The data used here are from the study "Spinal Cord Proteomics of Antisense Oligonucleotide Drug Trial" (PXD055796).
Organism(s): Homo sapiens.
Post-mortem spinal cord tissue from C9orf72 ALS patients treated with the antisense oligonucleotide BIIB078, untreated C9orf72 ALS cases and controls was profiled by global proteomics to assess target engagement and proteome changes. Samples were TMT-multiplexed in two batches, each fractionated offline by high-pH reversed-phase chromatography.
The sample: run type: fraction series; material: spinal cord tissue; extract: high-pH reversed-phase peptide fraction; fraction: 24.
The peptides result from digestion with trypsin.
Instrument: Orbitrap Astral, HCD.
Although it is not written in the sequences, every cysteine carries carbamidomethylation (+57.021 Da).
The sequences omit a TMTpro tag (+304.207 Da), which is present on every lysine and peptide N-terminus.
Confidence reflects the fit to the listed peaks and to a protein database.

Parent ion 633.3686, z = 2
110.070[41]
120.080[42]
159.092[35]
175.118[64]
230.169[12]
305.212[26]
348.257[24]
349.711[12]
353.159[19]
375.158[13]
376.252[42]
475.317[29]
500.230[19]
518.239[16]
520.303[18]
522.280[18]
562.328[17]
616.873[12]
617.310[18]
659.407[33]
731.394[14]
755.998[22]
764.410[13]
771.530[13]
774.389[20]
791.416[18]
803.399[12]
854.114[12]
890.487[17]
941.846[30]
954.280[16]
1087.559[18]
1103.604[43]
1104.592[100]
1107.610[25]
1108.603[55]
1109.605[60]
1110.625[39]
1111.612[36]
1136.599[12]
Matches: {"AVPSWFVR": 0.95}
Formula: C55[13C]7H93N13[15N]2O13
Error: -2.1 ppm
Share of listed intensity explained: 35%
Cleavages seen: 4 of 7
Protein's organism: Homo sapiens
Peaks accounted for:
110.070[41] = ?
120.080[42] = immonium F
159.092[35] = immonium W
175.118[64] = y1
230.169[12] = ?
305.212[26] = cleaved tag
348.257[24] = a1
349.711[12] = ?
353.159[19] = ?
375.158[13] = ?
376.252[42] = b1
475.317[29] = b2
500.230[19] = ?
518.239[16] = int PSWF
520.303[18] = ?
522.280[18] = ?
562.328[17] = ?
616.873[12] = ?
617.310[18] = int PSWFV
659.407[33] = b4
731.394[14] = ?
755.998[22] = ?
764.410[13] = ?
771.530[13] = ?
774.389[20] = y6-NH3
791.416[18] = y6
803.399[12] = ?
854.114[12] = ?
890.487[17] = y7
941.846[30] = ?
954.280[16] = ?
1087.559[18] = ?
1103.604[43] = ?
1104.592[100] = ?
1107.610[25] = ?
1108.603[55] = ?
1109.605[60] = ?
1110.625[39] = ?
1111.612[36] = ?
1136.599[12] = ?